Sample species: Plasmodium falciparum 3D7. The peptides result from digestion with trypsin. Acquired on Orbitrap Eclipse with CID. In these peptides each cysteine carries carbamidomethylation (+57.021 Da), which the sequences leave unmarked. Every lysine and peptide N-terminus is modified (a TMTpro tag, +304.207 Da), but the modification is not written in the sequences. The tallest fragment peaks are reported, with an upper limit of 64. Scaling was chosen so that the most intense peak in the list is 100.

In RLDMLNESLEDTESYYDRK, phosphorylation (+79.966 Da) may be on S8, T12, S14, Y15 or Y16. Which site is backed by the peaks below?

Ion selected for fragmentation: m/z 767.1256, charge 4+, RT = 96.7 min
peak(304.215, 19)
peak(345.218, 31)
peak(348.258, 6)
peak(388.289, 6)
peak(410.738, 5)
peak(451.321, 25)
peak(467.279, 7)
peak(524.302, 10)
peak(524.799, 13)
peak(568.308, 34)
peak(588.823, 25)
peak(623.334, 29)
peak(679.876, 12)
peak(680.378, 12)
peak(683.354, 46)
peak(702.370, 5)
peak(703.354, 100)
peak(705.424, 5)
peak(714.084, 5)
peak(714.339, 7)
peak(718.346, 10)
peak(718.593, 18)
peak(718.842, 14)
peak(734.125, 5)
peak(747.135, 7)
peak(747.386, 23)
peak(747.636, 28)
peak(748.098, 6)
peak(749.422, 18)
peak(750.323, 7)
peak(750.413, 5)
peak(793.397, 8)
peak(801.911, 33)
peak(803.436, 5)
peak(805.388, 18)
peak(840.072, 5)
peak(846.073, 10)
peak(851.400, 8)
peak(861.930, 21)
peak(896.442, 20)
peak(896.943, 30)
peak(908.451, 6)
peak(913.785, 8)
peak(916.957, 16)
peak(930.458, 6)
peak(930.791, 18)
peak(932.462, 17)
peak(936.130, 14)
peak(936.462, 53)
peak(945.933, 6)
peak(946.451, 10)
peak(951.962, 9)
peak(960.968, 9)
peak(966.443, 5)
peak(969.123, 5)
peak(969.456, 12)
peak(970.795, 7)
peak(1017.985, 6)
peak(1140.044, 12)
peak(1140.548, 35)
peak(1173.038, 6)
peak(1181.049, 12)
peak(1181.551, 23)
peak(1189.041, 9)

The modification sits at S8, so the peptide is RLDMLNES(+79.97)LEDTESYYDRK. The assignment to S8 agrees with y8²⁺ at 683.354, y10²⁺ at 805.388 and y11²⁺ at 861.930, while the assignment to T12 does not. Ion(s) y6²⁺ at 568.308, y8²⁺ at 683.354 and y11²⁺ at 861.930: match for S8, no match for S14. Fits S8, not Y15: y6²⁺ at 568.308, y8²⁺ at 683.354 and y11²⁺ at 861.930.

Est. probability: 99%
Identified fragments: 304.215 [y2²⁺], 345.218 [b3²⁺], 410.738 [b4²⁺], 451.321 [y1], 467.279 [b5²⁺], 524.302 [b6²⁺], 524.799 [b6²⁺ M+1], 568.308 [y6²⁺], 588.823 [b7²⁺], 623.334 [b8-H3PO4²⁺], 679.876 [b9-H3PO4²⁺], 680.378 [b9-H3PO4²⁺ M+1], 683.354 [y8²⁺], 705.424 [y3-NH3], 801.911 [b11-H3PO4²⁺], 803.436 [b4-NH3], 805.388 [y10²⁺], 861.930 [y11²⁺], 896.442 [y12-H3PO4²⁺], 896.943 [y12-H3PO4²⁺ M+1], 916.957 [b13-H3PO4²⁺], 960.968 [y13-H3PO4²⁺], 1017.985 [y14-H3PO4²⁺], 1140.044 [y16-H3PO4²⁺], 1181.049 [b17-H3PO4²⁺], 1181.551 [b17-H3PO4²⁺ M+1], 1189.041 [y16²⁺]